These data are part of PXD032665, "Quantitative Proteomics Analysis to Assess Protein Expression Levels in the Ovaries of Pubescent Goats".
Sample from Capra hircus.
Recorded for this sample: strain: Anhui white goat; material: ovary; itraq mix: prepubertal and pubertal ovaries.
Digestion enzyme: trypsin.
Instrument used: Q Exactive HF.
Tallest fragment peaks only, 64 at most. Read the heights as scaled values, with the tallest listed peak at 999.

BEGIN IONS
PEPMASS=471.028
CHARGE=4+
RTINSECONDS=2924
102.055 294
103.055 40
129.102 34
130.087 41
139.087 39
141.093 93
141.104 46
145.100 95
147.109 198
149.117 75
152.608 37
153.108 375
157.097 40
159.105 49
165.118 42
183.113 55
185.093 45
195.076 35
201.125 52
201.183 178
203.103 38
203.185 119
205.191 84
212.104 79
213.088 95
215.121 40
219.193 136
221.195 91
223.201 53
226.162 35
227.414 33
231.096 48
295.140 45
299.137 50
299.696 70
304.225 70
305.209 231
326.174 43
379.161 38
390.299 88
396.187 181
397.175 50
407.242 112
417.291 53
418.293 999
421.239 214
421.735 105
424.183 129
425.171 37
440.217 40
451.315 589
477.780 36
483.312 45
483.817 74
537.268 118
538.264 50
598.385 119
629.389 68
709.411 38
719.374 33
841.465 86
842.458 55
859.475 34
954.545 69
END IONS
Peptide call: [iTRAQ8plex]-LQFAYLENFK[iTRAQ8plex]
Chance of being right: 0.75
Observed mass: 1880.083 Da
Marked peaks: {"y1 +K[iTRAQ8plex]": 451.315, "y1++": 226.162, "y2 +F": 598.385, "y2++": 299.696, "y4 +EN": 841.465, "y4++": 421.239, "y5 +L": 954.545, "y5++": 477.780, "b1 +[iTRAQ8plex]-L": 418.293, "a1": 390.299, "imm(E)": 102.055, "cleaved tag": 305.209}